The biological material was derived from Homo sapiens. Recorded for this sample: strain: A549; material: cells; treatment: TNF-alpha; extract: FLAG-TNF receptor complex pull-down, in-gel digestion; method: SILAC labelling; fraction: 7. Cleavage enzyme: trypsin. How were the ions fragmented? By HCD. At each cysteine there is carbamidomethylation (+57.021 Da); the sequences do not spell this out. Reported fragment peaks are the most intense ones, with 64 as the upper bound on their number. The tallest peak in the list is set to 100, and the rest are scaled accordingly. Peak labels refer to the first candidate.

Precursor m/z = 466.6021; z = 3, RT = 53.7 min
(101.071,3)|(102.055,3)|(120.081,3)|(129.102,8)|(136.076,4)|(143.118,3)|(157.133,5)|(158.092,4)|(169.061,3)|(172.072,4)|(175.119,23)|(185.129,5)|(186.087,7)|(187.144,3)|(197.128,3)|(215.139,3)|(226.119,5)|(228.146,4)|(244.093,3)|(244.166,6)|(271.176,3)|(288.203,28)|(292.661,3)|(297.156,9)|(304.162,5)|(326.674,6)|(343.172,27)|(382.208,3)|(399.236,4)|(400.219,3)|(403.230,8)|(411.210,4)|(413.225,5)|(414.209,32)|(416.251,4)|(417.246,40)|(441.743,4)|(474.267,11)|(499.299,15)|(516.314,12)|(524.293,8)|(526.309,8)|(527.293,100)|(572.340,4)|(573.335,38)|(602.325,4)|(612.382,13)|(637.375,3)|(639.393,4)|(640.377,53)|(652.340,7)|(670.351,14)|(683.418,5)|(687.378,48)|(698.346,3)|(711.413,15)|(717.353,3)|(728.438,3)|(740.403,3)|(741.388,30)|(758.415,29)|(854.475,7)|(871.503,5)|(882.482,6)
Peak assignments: 175.119 y1; 288.203 y2; 417.246 y3; 516.314 y4; 573.335 y5; 687.378 y6; 758.415 y7; 871.503 y8; 228.146 b2; 343.172 b3; 414.209 b4; 527.293 b5; 640.377 b6; 711.413 b7; 882.482 b9; 441.743 b9++; 158.092 y1-NH3; 271.176 y2-NH3; 399.236 y3-H2O; 400.219 y3-NH3; 670.351 y6-NH3; 740.403 y7-H2O; 741.388 y7-NH3; 854.475 y8-NH3; 499.299 a5; 612.382 a6; 683.418 a7; 157.133 internal-AL-CO; 172.072 internal-NG; 185.129 internal-AL; 186.087 internal-AN; 102.055 Imm-E
Sequence: RAN[+0.9840]ALLANGVELR
Confidence in the match: almost certain, 99%
Also possible: none
Modifications: deamidation on N3; Formula: C59H104N20O19; Calculated monoisotopic mass: 1396.7787 Da; Mass error: +4.1 ppm; Explained intensity: 79%; Bond coverage: 11 of 12; Precursor neutral mass: 1396.784 Da